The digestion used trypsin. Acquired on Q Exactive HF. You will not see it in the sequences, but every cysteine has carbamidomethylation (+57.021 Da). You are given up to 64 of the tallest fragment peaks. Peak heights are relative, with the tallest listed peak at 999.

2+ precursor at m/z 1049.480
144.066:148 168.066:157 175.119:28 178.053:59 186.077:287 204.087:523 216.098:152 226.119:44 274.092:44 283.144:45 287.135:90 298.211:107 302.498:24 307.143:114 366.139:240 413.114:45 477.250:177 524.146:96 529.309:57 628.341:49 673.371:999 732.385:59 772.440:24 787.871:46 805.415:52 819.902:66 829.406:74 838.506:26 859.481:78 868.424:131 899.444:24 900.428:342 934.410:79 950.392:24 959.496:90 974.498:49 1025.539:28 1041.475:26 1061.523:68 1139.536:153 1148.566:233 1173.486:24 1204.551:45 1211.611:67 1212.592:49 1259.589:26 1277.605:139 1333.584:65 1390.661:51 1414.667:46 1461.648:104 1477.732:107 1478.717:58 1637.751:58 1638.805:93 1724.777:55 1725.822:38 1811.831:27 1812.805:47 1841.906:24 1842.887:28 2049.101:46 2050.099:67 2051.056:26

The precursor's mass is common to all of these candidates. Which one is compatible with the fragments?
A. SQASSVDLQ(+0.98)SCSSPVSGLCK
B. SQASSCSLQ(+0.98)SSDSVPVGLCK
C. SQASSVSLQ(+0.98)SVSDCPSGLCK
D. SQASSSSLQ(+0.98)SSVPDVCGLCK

B - SQASSCSLQ(+0.98)SSDSVPVGLCK.

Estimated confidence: 99%
Labelled peaks: [(307.14, "y_2+ +CK"), (477.25, "y_4+ +GL"), (673.37, "y_6+ +PV"), (772.44, "y_7+ +V"), (859.48, "y_8+ +S"), (974.50, "y_9+ +D"), (1061.52, "y_10+ +S"), (1148.57, "y_11+ +S"), (1277.61, "y_12+ +Q(+0.98)"), (1477.73, "y_14+ +SL"), (1637.75, "y_15+ +C"), (1724.78, "y_16+ +S"), (1811.83, "y_17+ +S"), (216.10, "b_2+ +SQ"), (287.14, "b_3+ +A"), (950.39, "b_9+"), (1259.59, "y_12-H2O+")]